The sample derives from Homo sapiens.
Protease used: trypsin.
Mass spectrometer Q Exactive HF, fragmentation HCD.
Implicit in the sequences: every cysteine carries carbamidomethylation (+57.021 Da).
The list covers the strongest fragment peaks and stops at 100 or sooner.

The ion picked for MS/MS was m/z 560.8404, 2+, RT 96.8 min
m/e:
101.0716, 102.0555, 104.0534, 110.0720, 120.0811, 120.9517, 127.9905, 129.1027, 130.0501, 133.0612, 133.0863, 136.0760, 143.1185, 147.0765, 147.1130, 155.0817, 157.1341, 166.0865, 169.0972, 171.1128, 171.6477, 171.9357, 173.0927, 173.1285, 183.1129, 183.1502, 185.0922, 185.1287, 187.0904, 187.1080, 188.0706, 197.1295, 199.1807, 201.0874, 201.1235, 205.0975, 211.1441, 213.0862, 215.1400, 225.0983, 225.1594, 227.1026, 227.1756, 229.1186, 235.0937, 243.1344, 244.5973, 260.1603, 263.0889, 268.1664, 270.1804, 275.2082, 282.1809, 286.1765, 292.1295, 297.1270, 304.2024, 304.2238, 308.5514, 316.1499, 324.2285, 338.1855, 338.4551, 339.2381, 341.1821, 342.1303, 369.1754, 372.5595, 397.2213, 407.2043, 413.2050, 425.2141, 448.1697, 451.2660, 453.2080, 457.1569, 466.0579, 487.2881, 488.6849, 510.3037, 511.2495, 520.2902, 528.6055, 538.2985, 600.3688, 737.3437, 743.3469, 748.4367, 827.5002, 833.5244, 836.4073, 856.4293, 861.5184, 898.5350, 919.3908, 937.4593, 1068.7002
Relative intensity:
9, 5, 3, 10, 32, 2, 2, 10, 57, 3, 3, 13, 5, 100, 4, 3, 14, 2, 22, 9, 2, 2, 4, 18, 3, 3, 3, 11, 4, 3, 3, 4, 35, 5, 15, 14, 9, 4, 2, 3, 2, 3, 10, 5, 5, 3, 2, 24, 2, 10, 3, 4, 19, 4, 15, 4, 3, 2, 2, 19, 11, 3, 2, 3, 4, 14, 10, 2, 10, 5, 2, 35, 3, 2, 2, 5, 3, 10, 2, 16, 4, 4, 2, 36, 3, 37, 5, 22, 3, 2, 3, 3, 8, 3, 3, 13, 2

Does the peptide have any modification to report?
The answer is no.

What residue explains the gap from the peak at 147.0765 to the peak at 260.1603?
The spacing comes out at 113.0838. That corresponds to leucine or isoleucine (L/I), residue mass 113.0841.

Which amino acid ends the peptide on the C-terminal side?
Q (glutamine).

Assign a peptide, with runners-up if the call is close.
ISSHIPLIIQ
Probability: 0.99
Could also be: none found

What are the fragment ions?
ion	m/z
immonium Q	101.0716
immonium H	110.0720
y1-NH3+	130.0501
y1+	147.0765
a2+	173.1285
b2-H2O+	183.1129
b2+	201.1235
y2-NH3+	243.1344
y2+	260.1603
internal-IPL	324.2285
a4+	397.2213
b4-H2O+	407.2043
b4+	425.2141
a5+	510.3037
b5-H2O+	520.2902
b5+	538.2985
b7+	748.4367
y7+	833.5244
b8+	861.5184

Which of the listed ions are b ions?
b2, b4, b5, b7 and b8.

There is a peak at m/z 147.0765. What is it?
m/z 147.0765 is due to y1+, that is, the last residue (Q), charge 1+.